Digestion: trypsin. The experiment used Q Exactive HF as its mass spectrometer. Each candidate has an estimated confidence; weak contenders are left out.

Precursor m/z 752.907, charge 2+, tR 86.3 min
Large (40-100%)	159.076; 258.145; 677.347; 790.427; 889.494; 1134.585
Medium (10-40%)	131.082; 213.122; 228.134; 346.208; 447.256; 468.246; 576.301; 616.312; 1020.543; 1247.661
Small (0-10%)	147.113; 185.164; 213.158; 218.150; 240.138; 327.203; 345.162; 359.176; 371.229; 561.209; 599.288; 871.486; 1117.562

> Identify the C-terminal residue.
Lysine [K].

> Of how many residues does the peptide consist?
It has 15 residues.

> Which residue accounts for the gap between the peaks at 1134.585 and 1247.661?
gap=113.076; residue=leucine or isoleucine (L/I); residue mass=113.084

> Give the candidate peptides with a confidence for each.
SAVLNMVITETGAAK (prob. 99%)

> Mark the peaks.
258.145  b3
790.427  y8
889.494  y9
1134.585  y11
677.347  y7
159.076  b2
1247.661  y12
1020.543  y10
447.256  y5
468.246  b5-NH3
228.134  internal-LN
346.208  y4
131.082  a2
616.312  b6
576.301  y6
218.150  y2
599.288  b6-NH3
185.164  internal-VL-CO
327.203  internal-VLN
359.176  internal-LNM
371.229  b4
213.158  internal-VL
871.486  y9-H2O
345.162  internal-NMV
147.113  y1
1117.562  y11-NH3
240.138  b3-H2O

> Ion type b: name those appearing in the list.
b2, b3, b4 and b6.